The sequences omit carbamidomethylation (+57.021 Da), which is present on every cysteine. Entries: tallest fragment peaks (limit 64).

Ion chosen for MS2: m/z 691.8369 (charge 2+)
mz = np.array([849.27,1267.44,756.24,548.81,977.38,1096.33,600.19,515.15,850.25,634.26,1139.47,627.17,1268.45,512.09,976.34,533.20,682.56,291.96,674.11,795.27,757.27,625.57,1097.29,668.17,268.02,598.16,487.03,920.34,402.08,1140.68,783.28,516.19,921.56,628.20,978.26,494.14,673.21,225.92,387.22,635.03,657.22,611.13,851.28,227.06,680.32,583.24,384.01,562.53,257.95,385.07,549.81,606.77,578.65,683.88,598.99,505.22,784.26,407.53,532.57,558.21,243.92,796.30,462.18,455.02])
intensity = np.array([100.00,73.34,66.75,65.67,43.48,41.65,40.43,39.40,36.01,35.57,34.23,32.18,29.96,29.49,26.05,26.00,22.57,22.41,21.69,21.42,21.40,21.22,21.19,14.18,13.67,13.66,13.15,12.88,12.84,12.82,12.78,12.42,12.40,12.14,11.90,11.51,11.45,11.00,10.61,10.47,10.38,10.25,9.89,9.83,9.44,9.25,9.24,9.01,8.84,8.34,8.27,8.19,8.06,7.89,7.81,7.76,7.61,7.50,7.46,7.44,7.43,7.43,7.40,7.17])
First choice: KENDLGVGYYQP
Confidence: confident
Other contenders: none found
PTMs: none | Chemical formula: C62H91N15O21 | Calculated monoisotopic mass: 1381.6514 Da | Explained intensity: 39% | Protein: tRNA-2-methylthio-N(6)-dimethylallyladenosine synthase (miaB, P0AEI3) | Location: 463-474 | Taxon: Escherichia coli | Order not shown by the fragments: K1-E2, N3-D4, G8-Y9
Explained peaks:
243.92	y2
627.17	y5
783.28	y7
257.95	b2
487.03	b4
600.19	b5
657.22	b6
756.24	b7
976.34	b9
1139.47	b10
1267.44	b11
634.26	b11++
225.92	y2-H2O
583.24	b5-NH3
795.27	b8-H2O
682.56	precursor-H2O++
628.20	y5 iso1
757.27	b7 iso1
784.26	y7 iso1
1268.45	b11 iso1

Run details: Species: Escherichia coli. Recorded for this sample: material: cells. Proteins were subjected to digestion with trypsin. Instrument: LTQ Orbitrap Elite; fragmentation: CID. Fragment tolerance: 0.5 m/z.